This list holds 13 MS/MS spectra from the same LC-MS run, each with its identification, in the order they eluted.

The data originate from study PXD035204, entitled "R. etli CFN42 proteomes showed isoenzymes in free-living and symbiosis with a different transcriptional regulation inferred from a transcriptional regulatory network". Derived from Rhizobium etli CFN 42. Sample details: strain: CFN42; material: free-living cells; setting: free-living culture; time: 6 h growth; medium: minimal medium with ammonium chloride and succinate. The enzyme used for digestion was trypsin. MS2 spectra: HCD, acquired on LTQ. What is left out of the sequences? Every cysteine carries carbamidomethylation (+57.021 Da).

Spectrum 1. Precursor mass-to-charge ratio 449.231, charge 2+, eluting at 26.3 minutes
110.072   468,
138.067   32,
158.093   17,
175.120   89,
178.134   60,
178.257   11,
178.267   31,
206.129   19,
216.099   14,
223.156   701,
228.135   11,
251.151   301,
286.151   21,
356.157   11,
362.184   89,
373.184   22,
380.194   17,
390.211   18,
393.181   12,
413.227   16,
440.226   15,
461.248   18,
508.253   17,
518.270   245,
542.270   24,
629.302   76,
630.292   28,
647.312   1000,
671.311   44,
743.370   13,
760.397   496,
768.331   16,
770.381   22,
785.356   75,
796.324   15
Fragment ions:
y6: 647.312
a2: 223.156
y7: 760.397
imm H: 110.072
b2: 251.151
y5: 518.270
b3-H2O: 362.184
y1: 175.120
y6-H2O: 629.302
y6-NH3: 630.292
y3-NH3: 373.184
y2-NH3: 286.151
y3: 390.211
y4: 461.248
b5: 508.253
b3: 380.194
y1-NH3: 158.093
parent-H2O++: 440.226
int(SQ): 216.099
y7-NH3: 743.370
Likeliest peptide: HIEGASQR
ID confidence: 99%
Intensity explained: 90% | Bonds covered: 6 of 7 | Protein: Transporter protein, essential for bacteroid development protein (bacA, Q2K5K8) | Measured neutral mass: 896.447 Da

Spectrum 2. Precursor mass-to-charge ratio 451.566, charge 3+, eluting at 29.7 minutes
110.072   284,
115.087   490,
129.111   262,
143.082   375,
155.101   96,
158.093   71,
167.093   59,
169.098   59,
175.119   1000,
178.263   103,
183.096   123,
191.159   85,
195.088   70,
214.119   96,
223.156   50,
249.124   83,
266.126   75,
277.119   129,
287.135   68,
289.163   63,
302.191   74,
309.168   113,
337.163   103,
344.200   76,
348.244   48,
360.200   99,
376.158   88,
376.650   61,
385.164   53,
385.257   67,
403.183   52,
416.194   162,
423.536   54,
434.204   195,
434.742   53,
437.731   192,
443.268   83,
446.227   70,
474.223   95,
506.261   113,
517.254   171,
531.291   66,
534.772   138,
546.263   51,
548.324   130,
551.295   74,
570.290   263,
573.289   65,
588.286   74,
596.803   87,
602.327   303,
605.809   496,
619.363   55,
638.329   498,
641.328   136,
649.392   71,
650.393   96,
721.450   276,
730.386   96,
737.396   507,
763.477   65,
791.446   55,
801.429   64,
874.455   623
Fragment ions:
y1: 175.119
y7: 874.455
y6: 737.396
y5: 638.329
y11++: 605.809
a2: 115.087
b2: 143.082
imm H: 110.072
y10++: 570.290
y7++: 437.731
y9++: 534.772
y12++: 641.328
y8++: 506.261
int(AAGH): 337.163
y6-H2O++: 360.200
b3: 214.119
y11-H2O++: 596.803
int(AGH): 266.126
y4: 551.295
y1-NH3: 158.093
int(GH): 195.088
y2: 289.163
int(GH-CO): 167.093
int(AGHH): 403.183
Likeliest peptide: AAAAGHHVSVYNR
ID confidence: 99%
Intensity explained: 60% | Bonds covered: 11 of 12 | Protein: mRNA-binding protein (RHE_CH02699, Q2K6R6) | Measured neutral mass: 1351.676 Da

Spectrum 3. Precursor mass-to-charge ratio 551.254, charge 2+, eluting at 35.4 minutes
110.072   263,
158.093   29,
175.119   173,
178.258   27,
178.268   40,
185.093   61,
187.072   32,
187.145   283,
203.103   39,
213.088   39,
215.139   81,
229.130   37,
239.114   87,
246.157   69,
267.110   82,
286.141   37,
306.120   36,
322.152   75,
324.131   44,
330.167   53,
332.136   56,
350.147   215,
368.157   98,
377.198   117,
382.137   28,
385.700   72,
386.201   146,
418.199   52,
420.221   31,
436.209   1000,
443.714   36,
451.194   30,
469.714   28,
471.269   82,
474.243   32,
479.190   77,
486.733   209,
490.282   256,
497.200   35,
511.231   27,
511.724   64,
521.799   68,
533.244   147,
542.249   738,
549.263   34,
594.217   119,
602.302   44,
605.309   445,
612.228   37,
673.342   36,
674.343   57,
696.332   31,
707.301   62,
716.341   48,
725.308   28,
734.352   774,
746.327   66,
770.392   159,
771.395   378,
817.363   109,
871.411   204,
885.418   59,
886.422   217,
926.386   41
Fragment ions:
y7++: 436.209
y6: 734.352
parent-H2O++: 542.249
y5: 605.309
imm H: 110.072
y4: 490.282
b3-H2O: 350.147
y8++: 486.733
y7: 871.411
y1: 175.119
b5-H2O: 594.217
y3: 377.198
b3: 368.157
int(TH): 239.114
int(HE): 267.110
b4-H2O: 479.190
y2: 246.157
b6-H2O: 707.301
y6-H2O: 716.341
a2: 203.103
b2-H2O: 213.088
y2-NH3: 229.130
b5: 612.228
b4: 497.200
y1-NH3: 158.093
int(HED): 382.137
b6: 725.308
Likeliest peptide: ETHEDIMAR
ID confidence: 99%
Intensity explained: 65% | Bonds covered: 8 of 8 | Protein: Ribose 1,5-bisphosphate phosphokinase PhnN (phnN, B3PXI8) | Measured neutral mass: 1100.493 Da
Probable second peptide in the scan: TLDPAQNNAR (2+), giving b2 215.139, b3 330.167, y4 474.243, y5 602.302, y6 673.342, y7 770.392, y8 885.418

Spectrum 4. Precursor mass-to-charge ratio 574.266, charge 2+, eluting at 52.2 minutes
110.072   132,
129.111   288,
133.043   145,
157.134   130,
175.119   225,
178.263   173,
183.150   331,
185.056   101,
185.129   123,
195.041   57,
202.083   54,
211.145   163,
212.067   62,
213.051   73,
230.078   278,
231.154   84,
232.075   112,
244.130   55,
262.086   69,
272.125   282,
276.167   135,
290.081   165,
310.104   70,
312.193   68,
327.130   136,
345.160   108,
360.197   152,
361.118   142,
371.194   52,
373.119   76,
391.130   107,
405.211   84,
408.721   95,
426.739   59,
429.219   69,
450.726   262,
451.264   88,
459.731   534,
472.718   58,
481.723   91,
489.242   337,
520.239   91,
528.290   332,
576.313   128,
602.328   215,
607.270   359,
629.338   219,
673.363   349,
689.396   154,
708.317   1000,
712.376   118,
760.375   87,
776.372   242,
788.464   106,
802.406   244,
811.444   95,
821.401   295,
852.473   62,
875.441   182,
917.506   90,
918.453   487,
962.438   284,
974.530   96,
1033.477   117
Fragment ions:
y6: 708.317
y8++: 459.731
y8: 918.453
y5: 607.270
y7: 821.401
b2: 230.078
y8-H2O++: 450.726
y1: 175.119
b3: 327.130
y2: 276.167
y4: 520.239
y3: 405.211
b2-NH3: 213.051
b3-NH3: 310.104
int(PLT): 312.193
b2-H2O: 212.067
a2: 202.083
Likeliest peptide: DNPLTSDETR
ID confidence: 99%
Intensity explained: 38% | Bonds covered: 8 of 9 | Protein: Lysophospholipase L2 protein (pldB, Q2K4A8) | Measured neutral mass: 1146.517 Da
Probable second peptide in the scan: LACEALGQER (2+), giving b2 185.129, b3 345.160, y4 489.242, y5 602.328, y6 673.363, y7 802.406, y8 962.438, y9 1033.477

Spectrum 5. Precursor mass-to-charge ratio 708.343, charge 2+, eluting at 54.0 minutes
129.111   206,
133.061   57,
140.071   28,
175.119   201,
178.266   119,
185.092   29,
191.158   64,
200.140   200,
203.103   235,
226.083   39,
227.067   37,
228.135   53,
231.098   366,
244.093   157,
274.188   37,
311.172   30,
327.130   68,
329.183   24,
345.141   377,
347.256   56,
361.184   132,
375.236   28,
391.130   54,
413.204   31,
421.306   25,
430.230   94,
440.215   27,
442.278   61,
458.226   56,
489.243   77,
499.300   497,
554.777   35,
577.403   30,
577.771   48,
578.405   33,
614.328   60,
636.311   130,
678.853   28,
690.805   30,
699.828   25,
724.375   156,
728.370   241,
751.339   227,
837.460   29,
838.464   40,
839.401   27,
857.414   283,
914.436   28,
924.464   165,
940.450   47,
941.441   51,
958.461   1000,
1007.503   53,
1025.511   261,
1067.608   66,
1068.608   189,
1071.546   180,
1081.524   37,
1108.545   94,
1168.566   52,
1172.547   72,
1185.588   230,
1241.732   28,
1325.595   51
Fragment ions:
y9: 958.461
y5: 499.300
b3: 345.141
b2: 231.098
y8: 857.414
y7: 728.370
a2: 203.103
y11: 1185.588
y1: 175.119
int(NI-CO): 200.140
y10: 1071.546
int(EN): 244.093
a4: 430.230
b3-H2O: 327.130
y4: 442.278
y6: 614.328
b4: 458.226
int(NI): 228.135
y11-NH3: 1168.566
y9-NH3: 941.441
y9-H2O: 940.450
int(EN-H2O): 226.083
y2: 274.188
int(NIT-H2O): 311.172
y8-H2O: 839.401
b4-H2O: 440.215
parent-NH3++: 699.828
int(NIT): 329.183
Likeliest peptide: TENITENDGPAVR
ID confidence: 99%
Intensity explained: 63% | Bonds covered: 10 of 12 | Protein: Regulator protein (RHE_CH00506, Q2KCW1) | Measured neutral mass: 1414.671 Da

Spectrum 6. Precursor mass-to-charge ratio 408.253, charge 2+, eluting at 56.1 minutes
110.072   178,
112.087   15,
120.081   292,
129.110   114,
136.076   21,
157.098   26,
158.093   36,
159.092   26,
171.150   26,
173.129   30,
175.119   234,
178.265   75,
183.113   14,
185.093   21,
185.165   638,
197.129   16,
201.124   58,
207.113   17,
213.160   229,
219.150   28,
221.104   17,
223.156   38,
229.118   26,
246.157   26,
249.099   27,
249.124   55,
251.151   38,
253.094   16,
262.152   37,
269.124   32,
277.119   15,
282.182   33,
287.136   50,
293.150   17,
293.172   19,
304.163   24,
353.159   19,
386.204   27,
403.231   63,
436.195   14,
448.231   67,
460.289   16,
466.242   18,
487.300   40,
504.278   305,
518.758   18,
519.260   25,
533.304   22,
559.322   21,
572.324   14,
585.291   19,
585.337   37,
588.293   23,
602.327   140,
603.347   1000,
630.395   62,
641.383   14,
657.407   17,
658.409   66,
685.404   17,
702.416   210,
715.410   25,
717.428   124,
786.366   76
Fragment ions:
y5: 603.347
a2: 185.165
y4: 504.278
y1: 175.119
b2: 213.160
y6: 702.416
y3: 403.231
int(VT): 201.124
y2-NH3: 287.136
y5-H2O: 585.337
y1-NH3: 158.093
int(VT-CO): 173.129
y3-NH3: 386.204
int(VE): 229.118
y2: 304.163
y5-H2O++: 293.172
imm R-NH3: 112.087
int(VT-H2O): 183.113
b6: 641.383
Likeliest peptide: IVVTVER
ID confidence: 99%
Intensity explained: 60% | Bonds covered: 6 of 6 | Protein: Zinc metalloprotease (RHE_CH01919, Q2K8Y1) | Measured neutral mass: 814.491 Da

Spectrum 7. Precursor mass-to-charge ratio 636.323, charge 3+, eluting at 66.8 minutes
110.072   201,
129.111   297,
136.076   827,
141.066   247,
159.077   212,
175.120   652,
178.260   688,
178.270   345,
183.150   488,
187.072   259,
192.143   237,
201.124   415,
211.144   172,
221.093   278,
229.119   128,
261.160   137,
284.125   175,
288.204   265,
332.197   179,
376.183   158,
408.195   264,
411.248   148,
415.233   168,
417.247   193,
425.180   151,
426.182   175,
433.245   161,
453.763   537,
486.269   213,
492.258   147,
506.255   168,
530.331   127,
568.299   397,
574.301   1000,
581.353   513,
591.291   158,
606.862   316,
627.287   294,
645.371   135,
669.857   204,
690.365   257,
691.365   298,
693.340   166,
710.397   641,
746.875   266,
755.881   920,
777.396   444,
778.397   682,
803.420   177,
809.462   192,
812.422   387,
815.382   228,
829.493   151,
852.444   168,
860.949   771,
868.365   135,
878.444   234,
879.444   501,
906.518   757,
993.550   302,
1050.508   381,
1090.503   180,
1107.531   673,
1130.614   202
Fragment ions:
y16+++: 574.301
y14++: 755.881
y16++: 860.949
y8: 906.518
y1: 175.120
y6: 710.397
y8++: 453.763
y5: 581.353
y15++: 812.422
y9: 993.550
y14-H2O++: 746.875
b2: 187.072
a2: 159.077
y12++: 669.857
y10: 1130.614
imm H: 110.072
y7: 809.462
y15-H2O++: 803.420
b3: 284.125
y16-NH3++: 852.444
int(PIGDHA): 591.291
y3: 411.248
Likeliest peptide: ADPIGDHAHSPVEGIVHR
ID confidence: 99%
Intensity explained: 42% | Bonds covered: 12 of 17 | Protein: L-lysine 2,3-aminomutase protein (kamA, Q2K300) | Measured neutral mass: 1905.947 Da
Probable second peptide in the scan: YGGNTSCIEIR (2+), giving b2 221.093, y2 288.204, y3 417.247, y4 530.331, y5 690.365, y6 777.396, y7 878.444

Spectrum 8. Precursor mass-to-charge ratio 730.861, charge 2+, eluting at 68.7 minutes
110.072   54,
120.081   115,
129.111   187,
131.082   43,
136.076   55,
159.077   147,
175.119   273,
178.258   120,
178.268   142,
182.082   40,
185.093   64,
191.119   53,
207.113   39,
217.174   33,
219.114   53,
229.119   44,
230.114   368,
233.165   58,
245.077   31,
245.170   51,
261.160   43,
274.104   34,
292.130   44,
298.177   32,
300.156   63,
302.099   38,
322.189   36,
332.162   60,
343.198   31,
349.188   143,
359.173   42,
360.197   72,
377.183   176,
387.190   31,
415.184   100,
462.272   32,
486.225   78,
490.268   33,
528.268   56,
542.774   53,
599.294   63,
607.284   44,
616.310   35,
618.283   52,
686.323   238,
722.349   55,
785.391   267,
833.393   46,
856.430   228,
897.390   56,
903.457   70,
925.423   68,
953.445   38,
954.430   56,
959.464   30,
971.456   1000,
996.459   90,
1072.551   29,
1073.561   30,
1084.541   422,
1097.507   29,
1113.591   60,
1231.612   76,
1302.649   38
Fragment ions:
y9: 971.456
y10: 1084.541
b3: 230.114
y1: 175.119
y7: 785.391
y6: 686.323
y8: 856.430
b4: 377.183
b2: 159.077
a4: 349.188
imm F: 120.081
y11: 1231.612
y5: 599.294
int(LDA): 300.156
int(FL-CO): 233.165
y9-NH3: 954.430
parent-NH3++: 722.349
imm H: 110.072
y10++: 542.774
int(AF-CO): 191.119
int(AF): 219.114
int(LD): 229.119
int(FL): 261.160
a2: 131.082
b4-H2O: 359.173
y12: 1302.649
y9-H2O: 953.445
y11++: 616.310
b5: 490.268
a5: 462.272
Likeliest peptide: SAAFLDAVSGTHER
ID confidence: 99%
Intensity explained: 69% | Bonds covered: 9 of 13 | Protein: Archaellum component FlaC (GGE46_000665, A0A7W7ECQ3) | Measured neutral mass: 1459.707 Da

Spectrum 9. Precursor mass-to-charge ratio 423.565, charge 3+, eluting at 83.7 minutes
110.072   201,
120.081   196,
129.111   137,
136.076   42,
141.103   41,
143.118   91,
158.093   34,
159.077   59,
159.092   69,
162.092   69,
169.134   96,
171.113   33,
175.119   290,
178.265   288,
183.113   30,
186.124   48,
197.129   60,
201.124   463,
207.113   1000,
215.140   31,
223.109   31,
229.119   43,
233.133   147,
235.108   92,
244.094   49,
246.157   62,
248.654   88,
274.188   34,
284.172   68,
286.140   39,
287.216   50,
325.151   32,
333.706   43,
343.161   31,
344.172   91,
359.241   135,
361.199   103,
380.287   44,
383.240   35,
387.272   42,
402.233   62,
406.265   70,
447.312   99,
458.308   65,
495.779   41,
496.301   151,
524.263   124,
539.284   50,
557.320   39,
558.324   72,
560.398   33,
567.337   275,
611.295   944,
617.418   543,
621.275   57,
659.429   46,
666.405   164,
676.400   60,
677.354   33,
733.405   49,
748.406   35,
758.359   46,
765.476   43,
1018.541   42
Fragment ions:
y1: 175.119
y5: 567.337
imm H: 110.072
y6: 666.405
y4: 496.301
a2: 233.133
y3: 359.241
y4++: 248.654
y5++: 284.172
parent-CH4SO+++: 402.233
y2: 246.157
b2-CH4SO: 197.129
b5-CH4SO: 539.284
y6++: 333.706
y7: 765.476
y9-H2O++: 495.779
y7++: 383.240
y1-NH3: 158.093
int(ENV-H2O): 325.151
int(ENV): 343.161
Likeliest peptide: M[Oxidation]IENVVAHLAR
ID confidence: 99%
Intensity explained: 26% | Bonds covered: 7 of 10 | Protein: Anthranilate synthase (trpE, Q2K5P4) | Measured neutral mass: 1267.673 Da

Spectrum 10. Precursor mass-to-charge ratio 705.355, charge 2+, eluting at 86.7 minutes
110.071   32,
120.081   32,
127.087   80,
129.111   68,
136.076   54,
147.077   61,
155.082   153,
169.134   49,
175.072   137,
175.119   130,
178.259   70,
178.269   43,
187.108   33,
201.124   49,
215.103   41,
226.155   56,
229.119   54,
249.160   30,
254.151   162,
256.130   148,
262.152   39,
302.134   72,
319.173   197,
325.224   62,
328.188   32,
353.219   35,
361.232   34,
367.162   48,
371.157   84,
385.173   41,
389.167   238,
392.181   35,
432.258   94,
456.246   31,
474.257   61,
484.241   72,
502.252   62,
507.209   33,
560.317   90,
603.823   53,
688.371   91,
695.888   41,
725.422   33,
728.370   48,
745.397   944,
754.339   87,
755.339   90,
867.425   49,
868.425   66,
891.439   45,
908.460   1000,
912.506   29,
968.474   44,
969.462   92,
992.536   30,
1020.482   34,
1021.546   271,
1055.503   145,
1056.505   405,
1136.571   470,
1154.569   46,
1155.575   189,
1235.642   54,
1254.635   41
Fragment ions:
y8: 908.460
y7: 745.397
y10: 1136.571
y9: 1021.546
b4: 389.167
y3: 319.173
b3-H2O: 256.130
b2: 175.072
y1: 175.119
y4: 432.258
y6: 688.371
y5: 560.317
b4-H2O: 371.157
b5-H2O: 484.241
int(SVD): 302.134
b5: 502.252
a2: 147.077
a5: 474.257
imm Y: 136.076
y11: 1235.642
int(DL): 229.119
int(DL-CO): 201.124
y7-NH3: 728.370
y8-NH3: 891.439
int(VD): 215.103
y2: 262.152
int(DLY): 392.181
int(SV): 187.108
int(VDL): 328.188
Likeliest peptide: SSVDLYGQQIGSR
ID confidence: 99%
Intensity explained: 65% | Bonds covered: 11 of 12 | Protein: Myo-inositol catabolism, sugar kinase protein (iolC, Q2KAI8) | Measured neutral mass: 1408.695 Da

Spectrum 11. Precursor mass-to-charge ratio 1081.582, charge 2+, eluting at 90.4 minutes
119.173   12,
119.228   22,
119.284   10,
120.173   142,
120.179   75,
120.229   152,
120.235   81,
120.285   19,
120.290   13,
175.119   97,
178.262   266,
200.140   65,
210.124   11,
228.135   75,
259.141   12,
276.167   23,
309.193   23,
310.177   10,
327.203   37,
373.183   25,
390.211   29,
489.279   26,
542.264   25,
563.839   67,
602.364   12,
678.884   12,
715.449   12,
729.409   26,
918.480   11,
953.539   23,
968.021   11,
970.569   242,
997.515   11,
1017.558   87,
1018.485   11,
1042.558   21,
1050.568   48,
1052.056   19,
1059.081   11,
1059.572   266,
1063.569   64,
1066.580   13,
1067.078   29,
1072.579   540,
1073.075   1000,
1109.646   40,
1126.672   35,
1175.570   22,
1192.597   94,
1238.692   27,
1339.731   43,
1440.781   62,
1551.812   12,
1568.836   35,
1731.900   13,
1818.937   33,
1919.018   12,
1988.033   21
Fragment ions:
parent-NH3++: 1073.075
parent-H2O++: 1072.579
y9: 970.569
y1: 175.119
b10: 1192.597
y18++: 1017.558
b2: 228.135
y10++: 563.839
a2: 200.140
y13-NH3: 1440.781
y12-NH3: 1339.731
y10-NH3: 1109.646
b3: 327.203
y10: 1126.672
y14-NH3: 1568.836
y16-NH3: 1818.937
y3: 390.211
y11-NH3: 1238.692
y4: 489.279
y13++: 729.409
y3-NH3: 373.183
y2: 276.167
b3-H2O: 309.193
y9-NH3: 953.539
b10-NH3: 1175.570
b18: 1988.033
y15-NH3: 1731.900
y6: 715.449
y5: 602.364
y12++: 678.884
y2-NH3: 259.141
b2-H2O: 210.124
y16++: 918.480
b9-H2O: 1018.485
y17++: 968.021
b3-NH3: 310.177
Likeliest peptide: QVVSYQTTERPGTIIVNTR
ID confidence: 99%
Intensity explained: 69% | Bonds covered: 13 of 18 | Protein: Hypothetical conserved protein (RHE_CH00053, Q2KE50) | Measured neutral mass: 2161.149 Da

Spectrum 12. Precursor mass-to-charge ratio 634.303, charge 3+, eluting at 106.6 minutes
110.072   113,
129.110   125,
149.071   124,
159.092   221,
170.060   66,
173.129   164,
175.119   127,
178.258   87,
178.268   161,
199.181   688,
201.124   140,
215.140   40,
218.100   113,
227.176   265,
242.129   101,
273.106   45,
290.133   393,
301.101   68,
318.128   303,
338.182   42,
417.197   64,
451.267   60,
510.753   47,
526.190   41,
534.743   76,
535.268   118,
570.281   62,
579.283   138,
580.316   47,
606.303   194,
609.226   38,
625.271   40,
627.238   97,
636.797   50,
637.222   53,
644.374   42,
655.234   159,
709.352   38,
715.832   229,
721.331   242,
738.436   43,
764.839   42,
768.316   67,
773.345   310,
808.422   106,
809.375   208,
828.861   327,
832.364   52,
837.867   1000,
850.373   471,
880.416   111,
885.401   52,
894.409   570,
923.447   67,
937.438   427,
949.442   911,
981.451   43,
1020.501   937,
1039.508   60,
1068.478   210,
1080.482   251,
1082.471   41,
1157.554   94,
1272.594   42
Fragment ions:
y14++: 837.867
y8: 1020.501
a2: 199.181
y15++: 894.409
y14-H2O++: 828.861
y13++: 773.345
b2: 227.176
y12++: 715.832
y9++: 579.283
y1: 175.119
imm H: 110.072
y6: 808.422
y9: 1157.554
y7: 923.447
y9-H2O++: 570.281
y3: 451.267
y15-H2O++: 885.401
y10++: 636.797
y8++: 510.753
y10: 1272.594
y2: 338.182
y13-NH3++: 764.839
y5: 709.352
Likeliest peptide: ILEDSADHPDVEELYR
ID confidence: 99%
Intensity explained: 46% | Bonds covered: 13 of 15 | Protein: Ferric uptake regulation protein (fur, Q2KD86) | Measured neutral mass: 1899.887 Da
Probable second peptide in the scan: WMVEDASCLR (2+), giving b2 318.128, b3 417.197, y4 535.268, y5 606.303, y6 721.331, y7 850.373, y8 949.442, y9 1080.482

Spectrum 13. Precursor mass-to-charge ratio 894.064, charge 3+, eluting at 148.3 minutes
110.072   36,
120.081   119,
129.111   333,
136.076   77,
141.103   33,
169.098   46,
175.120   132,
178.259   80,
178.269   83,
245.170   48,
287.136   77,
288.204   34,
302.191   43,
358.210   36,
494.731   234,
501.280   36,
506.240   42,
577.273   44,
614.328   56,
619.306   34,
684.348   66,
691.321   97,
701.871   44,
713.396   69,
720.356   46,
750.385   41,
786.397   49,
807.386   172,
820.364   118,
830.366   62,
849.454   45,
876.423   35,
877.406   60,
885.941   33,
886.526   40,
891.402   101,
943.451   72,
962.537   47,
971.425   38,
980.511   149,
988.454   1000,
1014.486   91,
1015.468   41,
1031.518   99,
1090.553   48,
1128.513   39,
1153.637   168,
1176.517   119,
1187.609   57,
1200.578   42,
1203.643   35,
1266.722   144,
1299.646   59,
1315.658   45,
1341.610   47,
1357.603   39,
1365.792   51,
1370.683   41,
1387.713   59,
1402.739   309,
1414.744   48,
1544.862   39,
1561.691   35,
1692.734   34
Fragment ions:
y9: 988.454
y9++: 494.731
y1: 175.120
imm F: 120.081
y11: 1176.517
y7: 820.364
y8: 891.402
y6: 691.321
y2-NH3: 287.136
imm Y: 136.076
b6: 684.348
int(PA): 169.098
y5: 577.273
y4: 506.240
b12: 1357.603
y9-NH3: 971.425
imm H: 110.072
b14: 1561.691
b15: 1692.734
int(PA-CO): 141.103
Likeliest peptide: GYNVLHPM[Oxidation]GWDAFGMPAENAAMER
ID confidence: 90%
Intensity explained: 44% | Bonds covered: 11 of 23 | Protein: Leucine--tRNA ligase (leuS, Q2K2S7) | Measured neutral mass: 2679.170 Da